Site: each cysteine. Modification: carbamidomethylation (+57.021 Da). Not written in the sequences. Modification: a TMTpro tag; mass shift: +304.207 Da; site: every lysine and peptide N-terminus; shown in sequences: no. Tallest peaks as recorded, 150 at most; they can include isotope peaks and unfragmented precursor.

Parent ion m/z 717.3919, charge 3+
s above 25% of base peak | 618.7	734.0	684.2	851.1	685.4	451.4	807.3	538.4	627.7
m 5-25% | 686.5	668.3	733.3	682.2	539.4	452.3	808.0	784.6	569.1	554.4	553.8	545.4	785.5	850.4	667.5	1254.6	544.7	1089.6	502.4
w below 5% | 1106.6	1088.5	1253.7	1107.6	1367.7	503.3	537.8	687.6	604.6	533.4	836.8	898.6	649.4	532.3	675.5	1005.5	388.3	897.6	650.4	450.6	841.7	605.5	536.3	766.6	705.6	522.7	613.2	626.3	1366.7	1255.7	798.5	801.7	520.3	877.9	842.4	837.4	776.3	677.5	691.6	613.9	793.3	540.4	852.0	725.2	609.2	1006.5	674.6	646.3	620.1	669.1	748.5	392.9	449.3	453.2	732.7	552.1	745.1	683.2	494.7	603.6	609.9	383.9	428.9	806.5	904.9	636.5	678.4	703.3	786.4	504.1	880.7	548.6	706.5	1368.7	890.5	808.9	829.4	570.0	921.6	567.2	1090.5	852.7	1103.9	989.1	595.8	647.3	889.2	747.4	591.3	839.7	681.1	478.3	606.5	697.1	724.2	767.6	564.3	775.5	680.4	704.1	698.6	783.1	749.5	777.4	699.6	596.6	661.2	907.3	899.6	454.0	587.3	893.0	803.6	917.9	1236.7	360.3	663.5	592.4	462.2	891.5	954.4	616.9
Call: NLNEDDTFLVFSK
How sure: secure, 99%
Runners-up: none found
Theoretical neutral mass: 2149.1552 Da | Precursor mass error: -0.6 ppm | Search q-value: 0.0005 | From protein: Neurolysin, mitochondrial (NLN, Q9BYT8) | Species: Homo sapiens | Neutral mass: 2149.154 Da
Explained peaks:
y1 +K: 451.4
y2 +S: 538.4
y4 +VF: 784.6
y5 +L: 897.6
b2 +NL: 532.3
b6: 1005.5
b7 +T: 1106.6
b7(2+): 553.8
b8 +F: 1253.7
b8(2+): 627.7
b9(2+) +L: 684.2
b10(2+) +V: 733.3
b11(2+) +F: 807.3
b12(2+) +S: 850.4
y3-18: 667.5
y3-17: 668.3
b7-18: 1088.5
b7-17: 1089.6
b12-18(2+): 841.7
b8-18(2+) or a3: 618.7
y1 iso1: 452.3
y2 iso1: 539.4
b6 iso1: 1006.5
b7-17 iso1: 1090.5
b7 iso1: 1107.6

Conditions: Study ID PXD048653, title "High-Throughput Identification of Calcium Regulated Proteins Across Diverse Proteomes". Taxon: Homo sapiens. Digestion was done with trypsin. The instrument in this experiment was Orbitrap Eclipse; ions were fragmented by CID. The fragment scans are low resolution (about ±0.5 m/z).